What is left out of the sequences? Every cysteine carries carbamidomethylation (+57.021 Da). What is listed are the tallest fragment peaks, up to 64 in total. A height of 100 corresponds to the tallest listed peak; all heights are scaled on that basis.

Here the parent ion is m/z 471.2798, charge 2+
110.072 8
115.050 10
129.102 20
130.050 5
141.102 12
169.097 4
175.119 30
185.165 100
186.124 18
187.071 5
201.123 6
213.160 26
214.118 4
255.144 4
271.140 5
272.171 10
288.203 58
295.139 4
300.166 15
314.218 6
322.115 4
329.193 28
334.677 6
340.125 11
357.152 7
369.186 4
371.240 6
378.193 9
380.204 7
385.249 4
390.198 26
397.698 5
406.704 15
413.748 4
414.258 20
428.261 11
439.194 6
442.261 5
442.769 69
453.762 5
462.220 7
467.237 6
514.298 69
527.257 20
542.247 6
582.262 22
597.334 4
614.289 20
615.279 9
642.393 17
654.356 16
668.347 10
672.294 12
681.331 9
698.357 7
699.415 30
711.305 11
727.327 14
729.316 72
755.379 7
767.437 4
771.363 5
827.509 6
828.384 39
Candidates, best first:
  K[GG]GKPELR (0.98)
Monoisotopic mass: 940.5454 Da
Bond coverage: 5 of 6
Precursor neutral mass: 940.545 Da
Annotation: {"y1": 175.119, "y2": 288.203, "y4": 514.298, "y5": 642.393, "y6": 699.415, "b2": 300.166, "b3": 428.261, "b5": 654.356, "b6": 767.437, "a2": 272.171}

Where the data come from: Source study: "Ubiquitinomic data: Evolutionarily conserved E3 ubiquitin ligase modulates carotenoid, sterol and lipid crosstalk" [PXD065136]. The sample is from Phaffia rhodozyma. Experimental condition: strain: CBS 6938; genotype: wild type; material: cells; time: 12 h culture; extract: K-ε-GG ubiquitin remnant peptide enrichment. The digest was prepared with trypsin. The mass spectrometer used was Q Exactive HF-X, with HCD as the fragmentation method.